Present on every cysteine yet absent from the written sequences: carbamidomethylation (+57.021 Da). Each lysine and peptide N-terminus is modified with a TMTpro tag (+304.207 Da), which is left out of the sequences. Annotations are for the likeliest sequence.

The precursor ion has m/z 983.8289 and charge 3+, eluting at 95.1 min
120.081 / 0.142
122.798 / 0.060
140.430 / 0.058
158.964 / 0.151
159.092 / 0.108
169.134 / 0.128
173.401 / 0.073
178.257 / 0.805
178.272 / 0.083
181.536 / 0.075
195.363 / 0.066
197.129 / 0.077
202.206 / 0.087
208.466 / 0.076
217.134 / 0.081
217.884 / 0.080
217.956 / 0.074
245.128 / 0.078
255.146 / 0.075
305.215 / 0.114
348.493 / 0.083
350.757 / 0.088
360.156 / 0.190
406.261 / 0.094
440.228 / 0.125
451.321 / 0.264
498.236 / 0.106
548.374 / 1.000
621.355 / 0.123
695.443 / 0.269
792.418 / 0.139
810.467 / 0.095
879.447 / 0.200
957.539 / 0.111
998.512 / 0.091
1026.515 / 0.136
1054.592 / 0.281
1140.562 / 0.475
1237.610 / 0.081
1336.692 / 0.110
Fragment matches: 120.081 is immonium F, 159.092 is immonium W, 169.134 is int PV-CO, 197.129 is int PV, 217.134 is int PF-CO, 245.128 is int PF, 305.215 is cleaved tag, 360.156 is int PFD, 406.261 is b1, 451.321 is y1, 498.236 is int PVWD, 548.374 is y2, 621.355 is b3, 695.443 is y3, 792.418 is b5, 810.467 is y4, 879.447 is b6, 957.539 is y5, 1026.515 is b7, 1054.592 is y6, 1140.562 is b8, 1237.610 is b9, 1336.692 is b10
First choice: TSQGNSFNPVWDEEPFDFPK
Confidence: almost certain, 99%
Runners-up: nothing close
Formula: C123[13C]14H195N27[15N]4O41
Explained intensity: 67%
Bond coverage: 14 of 19
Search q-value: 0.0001
Observed mass: 2948.465 Da

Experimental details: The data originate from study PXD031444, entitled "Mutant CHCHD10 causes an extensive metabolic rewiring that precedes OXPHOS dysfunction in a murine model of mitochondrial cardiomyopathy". The biological material was derived from Mus musculus. Sample details: material: heart. The proteins had been digested by trypsin. Which instrument and fragmentation? Orbitrap Fusion Lumos and HCD.